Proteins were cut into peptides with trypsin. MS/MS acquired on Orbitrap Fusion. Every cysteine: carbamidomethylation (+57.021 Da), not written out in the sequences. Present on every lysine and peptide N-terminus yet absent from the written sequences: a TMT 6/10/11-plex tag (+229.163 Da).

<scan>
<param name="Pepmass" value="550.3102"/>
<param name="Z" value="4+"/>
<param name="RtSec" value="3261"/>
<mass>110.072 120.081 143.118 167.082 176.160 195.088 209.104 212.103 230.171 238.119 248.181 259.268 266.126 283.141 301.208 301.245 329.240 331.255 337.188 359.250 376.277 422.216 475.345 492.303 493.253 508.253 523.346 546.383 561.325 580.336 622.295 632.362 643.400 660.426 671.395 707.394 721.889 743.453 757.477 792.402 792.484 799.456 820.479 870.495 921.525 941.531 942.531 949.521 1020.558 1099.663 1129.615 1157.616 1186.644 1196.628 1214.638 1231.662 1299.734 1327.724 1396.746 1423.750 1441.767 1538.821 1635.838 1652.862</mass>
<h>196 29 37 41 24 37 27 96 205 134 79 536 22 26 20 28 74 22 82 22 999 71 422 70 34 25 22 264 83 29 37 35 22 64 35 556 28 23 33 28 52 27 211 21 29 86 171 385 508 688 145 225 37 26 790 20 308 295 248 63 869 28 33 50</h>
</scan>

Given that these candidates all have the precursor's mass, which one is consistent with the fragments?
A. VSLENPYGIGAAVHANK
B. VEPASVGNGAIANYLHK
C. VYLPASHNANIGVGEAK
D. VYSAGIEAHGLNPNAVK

VYSAGIEAHGLNPNAVK (D).

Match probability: 0.90
Assignments: imm(H) 110.072; HG internal 195.088; AH internal 209.104; NP internal 212.103; whole tag 230.171; AHG internal 266.126; PNA internal 283.141; a1 301.245; b1 329.240; y1-NH3 359.250; y1 376.277; HGLN internal 422.216; y2 475.345; b2 492.303; y3 546.383; b3-H2O 561.325; b4-H2O 632.362; y4-NH3 643.400; y4 660.426; b5 707.394; y5 757.477; a6 792.484; b6 820.479; a7 921.525; b7 949.521; b8 1020.558; a9 1129.615; b9 1157.616; a10 1186.644; b10-H2O 1196.628; b10 1214.638; a11 1299.734; b11 1327.724; b12-H2O 1423.750; b12 1441.767; b13 1538.821; b14-NH3 1635.838; b14 1652.862